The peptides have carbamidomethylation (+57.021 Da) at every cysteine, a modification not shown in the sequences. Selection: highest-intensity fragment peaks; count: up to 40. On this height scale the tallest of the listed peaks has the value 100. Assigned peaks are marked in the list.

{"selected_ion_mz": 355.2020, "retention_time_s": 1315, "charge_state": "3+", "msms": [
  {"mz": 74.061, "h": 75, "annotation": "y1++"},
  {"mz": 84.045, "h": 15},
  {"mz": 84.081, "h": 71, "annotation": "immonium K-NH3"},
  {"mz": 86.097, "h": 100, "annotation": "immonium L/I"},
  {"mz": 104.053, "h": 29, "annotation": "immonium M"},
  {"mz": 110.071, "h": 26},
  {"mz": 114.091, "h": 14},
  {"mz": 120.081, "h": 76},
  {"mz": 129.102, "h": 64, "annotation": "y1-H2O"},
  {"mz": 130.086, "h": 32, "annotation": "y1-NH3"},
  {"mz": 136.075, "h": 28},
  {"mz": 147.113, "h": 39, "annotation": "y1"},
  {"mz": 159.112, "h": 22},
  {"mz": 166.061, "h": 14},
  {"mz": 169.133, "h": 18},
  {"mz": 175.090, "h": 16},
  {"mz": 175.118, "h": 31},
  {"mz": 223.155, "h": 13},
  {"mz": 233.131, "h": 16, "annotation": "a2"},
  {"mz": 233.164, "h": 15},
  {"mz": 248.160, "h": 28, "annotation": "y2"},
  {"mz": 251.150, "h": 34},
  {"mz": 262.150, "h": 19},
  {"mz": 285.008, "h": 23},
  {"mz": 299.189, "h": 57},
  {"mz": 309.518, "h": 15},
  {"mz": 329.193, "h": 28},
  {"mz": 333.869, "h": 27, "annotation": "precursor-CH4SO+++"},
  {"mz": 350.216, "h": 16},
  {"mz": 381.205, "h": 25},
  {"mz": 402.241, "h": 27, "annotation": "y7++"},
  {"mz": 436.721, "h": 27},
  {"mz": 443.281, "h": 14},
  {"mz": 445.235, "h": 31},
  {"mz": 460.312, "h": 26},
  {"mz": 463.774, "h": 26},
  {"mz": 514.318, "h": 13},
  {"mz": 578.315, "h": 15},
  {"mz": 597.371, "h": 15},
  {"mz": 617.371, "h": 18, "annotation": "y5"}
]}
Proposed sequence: M(+15.99)ISVNRVTK (prob. 95%)
Modifications: oxidation on M1
Formula: C44H82N14O14S
Theoretical neutral mass: 1062.5856 Da
Error: -1.3 ppm
Bond coverage: 4 of 8
Measured neutral mass: 1062.584 Da

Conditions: This sample is of Burkholderia sp. H5.7(2011) origin. Sample details: strain: SRS-46; genome: SAMN08567954; material: cells; treatment: uranyl nitrate; dose: 1000 µM uranium; time: 1 day; medium: 4 M medium with 0.04% yeast extract. The digesting enzyme was trypsin. MS/MS acquired on Q Exactive.